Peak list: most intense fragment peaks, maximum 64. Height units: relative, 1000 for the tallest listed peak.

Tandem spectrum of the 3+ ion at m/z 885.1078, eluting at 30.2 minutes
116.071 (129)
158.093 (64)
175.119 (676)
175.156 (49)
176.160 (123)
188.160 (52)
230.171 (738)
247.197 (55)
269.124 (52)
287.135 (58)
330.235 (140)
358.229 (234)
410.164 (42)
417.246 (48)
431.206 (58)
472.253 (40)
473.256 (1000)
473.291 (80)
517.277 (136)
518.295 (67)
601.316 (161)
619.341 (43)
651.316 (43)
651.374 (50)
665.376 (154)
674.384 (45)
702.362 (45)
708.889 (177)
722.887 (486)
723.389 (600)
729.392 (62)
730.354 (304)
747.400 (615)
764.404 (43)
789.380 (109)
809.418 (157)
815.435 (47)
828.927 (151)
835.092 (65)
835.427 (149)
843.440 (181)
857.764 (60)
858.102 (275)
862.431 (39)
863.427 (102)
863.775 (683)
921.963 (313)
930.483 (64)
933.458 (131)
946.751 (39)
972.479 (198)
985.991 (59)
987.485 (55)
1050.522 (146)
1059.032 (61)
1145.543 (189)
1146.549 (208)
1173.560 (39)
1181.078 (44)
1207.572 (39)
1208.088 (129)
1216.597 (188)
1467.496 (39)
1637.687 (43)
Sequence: (tmt)-QDQELEK(tmt)DM(ox)EADQTTLER
Est. probability: 99%
Chemical formula: C103[13C]8H183N27[15N]2O43S | Precursor mass error: +2.3 ppm | Explained intensity: 68% | Bond coverage: 15 of 17 | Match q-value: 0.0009
Assignments: 175.119 (y1) | 417.246 (y3) | 518.295 (y4) | 619.341 (y5) | 747.400 (y6) | 862.431 (y7) | 933.458 (y8) | 358.229 (b1) | 473.256 (b2) | 601.316 (b3) | 730.354 (b4) | 843.440 (b5) | 972.479 (b6) | 665.376 (b7²⁺) | 722.887 (b8²⁺) | 158.093 (y1-NH3) | 287.135 (y2-NH3) | 729.392 (y6-H2O) | 1145.543 (y10-CH4SO) | 330.235 (a1) | 702.362 (a4) | 863.775 (p-CH4SO³⁺) | 473.291 (int(K(tmt)D)) | 230.171 (whole tag) | 723.389 (b8²⁺ 13C) | 1146.549 (y10-CH4SO 13C)

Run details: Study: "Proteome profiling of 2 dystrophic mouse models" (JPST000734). Sample: Mus musculus. Sample details: strain: C57BL/6 background; material: tibialis anterior muscle; health: mixed: healthy and Duchenne muscular dystrophy models; time: 80 weeks of age; multiplexed genotypes: wild type, mdx, mdx52 (3 mice each); fraction: IEF fraction 12. Protease used: trypsin. Fragment spectra were generated by HCD and measured on Q Exactive.